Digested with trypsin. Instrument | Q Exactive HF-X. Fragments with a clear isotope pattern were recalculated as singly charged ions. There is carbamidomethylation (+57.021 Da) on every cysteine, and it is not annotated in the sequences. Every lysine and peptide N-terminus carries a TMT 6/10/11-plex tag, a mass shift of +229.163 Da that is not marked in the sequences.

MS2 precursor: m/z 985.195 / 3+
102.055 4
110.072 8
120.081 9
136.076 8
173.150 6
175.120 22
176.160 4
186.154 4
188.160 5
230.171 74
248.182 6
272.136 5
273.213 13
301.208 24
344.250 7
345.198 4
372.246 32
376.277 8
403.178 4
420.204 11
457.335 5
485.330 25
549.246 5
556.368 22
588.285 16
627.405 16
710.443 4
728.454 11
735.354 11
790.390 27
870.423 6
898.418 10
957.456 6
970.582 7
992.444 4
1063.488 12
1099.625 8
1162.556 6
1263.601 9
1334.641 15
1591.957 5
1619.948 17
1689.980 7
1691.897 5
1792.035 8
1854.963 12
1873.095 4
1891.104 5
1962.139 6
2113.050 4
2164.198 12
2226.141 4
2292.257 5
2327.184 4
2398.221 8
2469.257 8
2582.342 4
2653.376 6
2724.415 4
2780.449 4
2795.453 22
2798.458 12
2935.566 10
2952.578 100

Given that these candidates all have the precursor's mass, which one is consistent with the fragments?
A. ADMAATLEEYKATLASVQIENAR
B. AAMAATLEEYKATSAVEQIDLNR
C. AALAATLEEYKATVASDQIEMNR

Option C. A count of matched b and y ions gives 5 for A, 5 for B and 32 for C.

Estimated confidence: 0.99
Interpreted peaks: imm. E (102.055), imm. Y (136.076), y1 (175.120), intact tag (230.171), y2-NH3 (272.136), a1 (273.213), b1 (301.208), a2 (344.250), b2 (372.246), y3-NH3 (403.178), y3 (420.204), a3 (457.335), b3 (485.330), y4 (549.246), b4 (556.368), b5 (627.405), b6-H2O (710.443), b6 (728.454), y6 (790.390), b8 (970.582), y8 (992.444), y9 (1063.488), b9 (1099.625), y10 (1162.556), y11 (1263.601), y12 (1334.641), a11 (1591.957), b11 (1619.948), y13 (1691.897), b13 (1792.035), y14 (1854.963), b14-H2O (1873.095), b14 (1891.104), b15 (1962.139), y16 (2113.050), b17 (2164.198), y17 (2226.141), b18 (2292.257), y18 (2327.184), y19 (2398.221), y20 (2469.257), y21 (2582.342), y22 (2653.376)